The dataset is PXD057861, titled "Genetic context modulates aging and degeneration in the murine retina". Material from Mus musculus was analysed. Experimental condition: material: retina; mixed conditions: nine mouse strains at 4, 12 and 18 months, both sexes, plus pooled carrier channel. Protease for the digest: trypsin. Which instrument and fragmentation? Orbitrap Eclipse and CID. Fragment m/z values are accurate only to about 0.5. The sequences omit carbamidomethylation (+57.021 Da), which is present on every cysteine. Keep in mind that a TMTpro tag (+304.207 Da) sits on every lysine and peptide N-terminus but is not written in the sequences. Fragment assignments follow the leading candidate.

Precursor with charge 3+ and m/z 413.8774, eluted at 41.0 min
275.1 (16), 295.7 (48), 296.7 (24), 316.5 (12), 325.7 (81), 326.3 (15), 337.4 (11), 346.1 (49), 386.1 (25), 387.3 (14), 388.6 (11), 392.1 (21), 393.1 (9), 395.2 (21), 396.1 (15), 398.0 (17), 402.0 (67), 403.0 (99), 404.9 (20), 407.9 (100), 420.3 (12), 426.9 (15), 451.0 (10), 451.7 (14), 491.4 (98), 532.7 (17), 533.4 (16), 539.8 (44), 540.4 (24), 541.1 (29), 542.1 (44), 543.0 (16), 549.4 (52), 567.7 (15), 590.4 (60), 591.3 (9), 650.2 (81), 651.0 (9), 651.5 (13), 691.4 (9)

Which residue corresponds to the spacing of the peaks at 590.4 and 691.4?
A difference of 101.0 is observed; it matches threonine (T), residue mass 101.0.

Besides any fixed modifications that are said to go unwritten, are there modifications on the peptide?
Modifications to report: none.

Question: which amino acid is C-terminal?
Histidine, H.

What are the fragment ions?
  386.1 y3 +TEH
  549.4 y4 +Y
  275.1 y4(2+)
  650.2 y5 +T
  325.7 y5(2+)
  420.3 b1 +D
  491.4 b2 +A
  590.4 b3 +V
  691.4 b4 +T
  346.1 b4(2+)
  407.9 p-H2O(3+)
  591.3 b3 isotope

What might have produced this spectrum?
DAVTYTEH
Reliability: secure, 98%
Competing matches: none found

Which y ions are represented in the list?
y3, y4 and y5.